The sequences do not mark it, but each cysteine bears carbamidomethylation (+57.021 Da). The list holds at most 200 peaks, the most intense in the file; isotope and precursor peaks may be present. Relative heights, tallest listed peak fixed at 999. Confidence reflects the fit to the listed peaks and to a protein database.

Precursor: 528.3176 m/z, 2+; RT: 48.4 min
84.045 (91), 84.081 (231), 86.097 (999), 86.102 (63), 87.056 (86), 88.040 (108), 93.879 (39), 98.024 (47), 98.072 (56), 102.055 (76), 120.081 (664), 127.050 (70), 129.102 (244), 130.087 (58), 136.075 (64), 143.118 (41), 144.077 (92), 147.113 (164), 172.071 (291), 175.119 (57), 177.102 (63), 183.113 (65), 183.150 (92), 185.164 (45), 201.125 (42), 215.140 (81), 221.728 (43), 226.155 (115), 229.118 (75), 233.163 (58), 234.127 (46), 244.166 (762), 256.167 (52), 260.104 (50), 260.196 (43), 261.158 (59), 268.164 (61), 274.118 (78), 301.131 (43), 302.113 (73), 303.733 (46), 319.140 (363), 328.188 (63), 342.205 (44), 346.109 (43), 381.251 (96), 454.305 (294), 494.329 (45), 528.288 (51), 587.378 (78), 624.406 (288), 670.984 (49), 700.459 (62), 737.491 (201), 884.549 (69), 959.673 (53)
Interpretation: NGFLGIPIPK
P(correct): 99%
Modifications: none
Theoretical neutral mass: 1054.6175 Da
Explained intensity: 72%
Backbone bonds with an ion: 6 of 9
From protein: Acyl-CoA dehydrogenase, C-terminal domain protein (ANACAC_00253, B0M9N1)
Species: Anaerostipes caccae
Neutral mass: 1054.621 Da
Order not shown by the fragments: N1-G2, G5-I6, P7-I8
Fragment matches:
m/z 84.081: imm K-NH3
m/z 86.097: imm L/I
m/z 87.056: a1
m/z 120.081: imm F
m/z 129.102: y1-H2O
m/z 130.087: y1-NH3
m/z 144.077: a2
m/z 147.113: y1
m/z 172.071: b2
m/z 226.155: y2-H2O
m/z 233.163: internal-FL-CO
m/z 244.166: y2
m/z 261.158: internal-FL
m/z 268.164: internal-GIP
m/z 301.131: b3-H2O
m/z 302.113: b3-NH3
m/z 319.140: b3
m/z 381.251: internal-LGIP
m/z 454.305: y4
m/z 624.406: y6
m/z 737.491: y7
m/z 884.549: y8

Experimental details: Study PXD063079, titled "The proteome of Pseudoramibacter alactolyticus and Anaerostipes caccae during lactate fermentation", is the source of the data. Organisms in this study: Anaerostipes caccae and Pseudoramibacter alactolyticus. Conditions of this sample: material: cells; time: mid-exponential phase. Protease for the digest: trypsin. Instrument used: Q Exactive. Fragmentation used: HCD.